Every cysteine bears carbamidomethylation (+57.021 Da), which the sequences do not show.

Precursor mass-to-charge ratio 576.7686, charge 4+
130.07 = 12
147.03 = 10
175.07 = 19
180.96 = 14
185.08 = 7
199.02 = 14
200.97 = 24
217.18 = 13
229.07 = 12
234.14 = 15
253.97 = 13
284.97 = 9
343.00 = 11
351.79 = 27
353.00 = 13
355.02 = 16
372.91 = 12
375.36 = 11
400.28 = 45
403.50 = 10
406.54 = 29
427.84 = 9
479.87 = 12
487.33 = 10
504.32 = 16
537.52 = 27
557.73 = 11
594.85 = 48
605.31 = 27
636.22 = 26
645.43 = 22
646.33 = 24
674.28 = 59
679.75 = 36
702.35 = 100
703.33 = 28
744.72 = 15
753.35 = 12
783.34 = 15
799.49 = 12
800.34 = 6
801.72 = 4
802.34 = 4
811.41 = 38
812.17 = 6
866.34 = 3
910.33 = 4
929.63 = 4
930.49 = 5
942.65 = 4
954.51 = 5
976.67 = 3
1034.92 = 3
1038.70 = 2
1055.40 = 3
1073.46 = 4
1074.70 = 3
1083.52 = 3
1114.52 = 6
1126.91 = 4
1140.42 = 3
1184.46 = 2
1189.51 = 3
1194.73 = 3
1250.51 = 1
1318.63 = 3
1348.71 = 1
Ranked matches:
* (ac)-NRDFVHFDDTSEPPTETVR - 0.85
Modified residues: acetylation on the N-terminus; Chemical formula: C99H146N28O36; Monoisotopic mass: 2303.0455 Da; Precursor mass error: -0.1 ppm; Bonds covered: 12 of 18; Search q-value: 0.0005; From protein: Alpha-2-macroglobulin (A2M, Q7SIH1); Taxon: Bos taurus; Order taken from the database: N1-V5, S11-E12, T17-V18
What each peak is: y1 +R (175.07) | y3 +TV (375.36) | y4 +E (504.32) | y5 +T (605.31) | y6 +P (702.35) | y6²⁺ (351.79) | y7 +P (799.49) | b5 (674.28) | b6 +H (811.41) | b7²⁺ +F (479.87) | b8 +D (1073.46) | b8²⁺ (537.52) | b9²⁺ +D (594.85) | b10²⁺ +T (645.43) | b12²⁺ +SE (753.35) | b13²⁺ +P (801.72) | y4-NH3 (487.33) | b8-H2O (1055.40) | b10-H2O²⁺ (636.22) | b11-H2O²⁺ (679.75) | a5 (646.33) | a6 (783.34) | y7²⁺ or a3 (400.28) | y6 M+1 (703.33) | y7 M+1 (800.34)

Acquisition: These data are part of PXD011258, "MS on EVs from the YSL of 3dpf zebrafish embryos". Sample source (organism): Danio rerio. The study characterises extracellular vesicles (exosomes) in zebrafish using CD63-pHluorin as a marker. EVs from cultured zebrafish fibroblasts were profiled first. Then EVs from dissociated 3 dpf embryos expressing CD63-pHluorin in the yolk syncytial layer were enriched by GFP-trap and compared with a background pull-down from non-expressing control embryos. Proteolysis was carried out with trypsin. The peptide ions were fragmented by HCD; the mass spectrometer was LTQ Orbitrap. The fragment scans are low resolution (about ±0.5 m/z).